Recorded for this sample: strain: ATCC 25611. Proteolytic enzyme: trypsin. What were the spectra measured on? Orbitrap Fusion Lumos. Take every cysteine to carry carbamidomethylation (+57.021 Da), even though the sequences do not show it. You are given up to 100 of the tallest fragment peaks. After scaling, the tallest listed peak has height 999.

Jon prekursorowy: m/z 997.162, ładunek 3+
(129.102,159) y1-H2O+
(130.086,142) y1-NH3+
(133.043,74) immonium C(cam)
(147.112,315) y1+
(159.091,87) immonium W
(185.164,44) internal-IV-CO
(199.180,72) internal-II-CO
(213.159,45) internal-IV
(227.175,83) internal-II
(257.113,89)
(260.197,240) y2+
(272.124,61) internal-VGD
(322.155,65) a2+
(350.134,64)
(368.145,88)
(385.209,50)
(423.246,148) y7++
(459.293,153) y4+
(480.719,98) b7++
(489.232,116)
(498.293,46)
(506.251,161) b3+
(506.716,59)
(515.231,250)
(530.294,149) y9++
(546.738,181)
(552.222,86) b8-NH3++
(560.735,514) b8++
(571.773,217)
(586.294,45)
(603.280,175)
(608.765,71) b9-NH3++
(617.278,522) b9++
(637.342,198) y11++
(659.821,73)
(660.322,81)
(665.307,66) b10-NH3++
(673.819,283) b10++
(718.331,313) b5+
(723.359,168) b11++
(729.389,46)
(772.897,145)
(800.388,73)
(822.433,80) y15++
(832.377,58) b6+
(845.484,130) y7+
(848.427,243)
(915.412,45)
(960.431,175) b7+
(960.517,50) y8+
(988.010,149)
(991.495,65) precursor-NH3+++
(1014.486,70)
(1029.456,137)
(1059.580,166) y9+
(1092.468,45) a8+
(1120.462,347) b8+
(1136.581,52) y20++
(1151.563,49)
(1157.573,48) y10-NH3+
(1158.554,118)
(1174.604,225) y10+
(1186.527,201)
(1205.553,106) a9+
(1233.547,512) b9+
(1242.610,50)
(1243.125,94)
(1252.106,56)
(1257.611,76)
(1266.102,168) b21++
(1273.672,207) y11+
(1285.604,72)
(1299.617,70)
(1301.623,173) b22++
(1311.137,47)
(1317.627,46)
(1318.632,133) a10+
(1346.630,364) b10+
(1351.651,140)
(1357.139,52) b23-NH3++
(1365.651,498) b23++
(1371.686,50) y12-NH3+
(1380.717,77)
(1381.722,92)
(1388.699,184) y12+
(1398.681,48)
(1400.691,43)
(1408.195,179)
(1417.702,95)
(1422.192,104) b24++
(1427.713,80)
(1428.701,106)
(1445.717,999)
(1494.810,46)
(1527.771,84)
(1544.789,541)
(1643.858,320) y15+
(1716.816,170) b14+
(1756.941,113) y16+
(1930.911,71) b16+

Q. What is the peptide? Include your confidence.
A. WYRPDNQCIIVVGDVDVDRTEAQIK - high

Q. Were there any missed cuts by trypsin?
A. Yes: after R19 (1 in all).

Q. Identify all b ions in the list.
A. b3, b5, b6, b7, b8, b9, b10, b11, b14, b16, b21, b22, b23 and b24.

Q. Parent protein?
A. Probable zinc protease pqqL (PI172_0425, A0AAD1BGP7), residues 217 to 241; it is shared, with other genes numbering 13.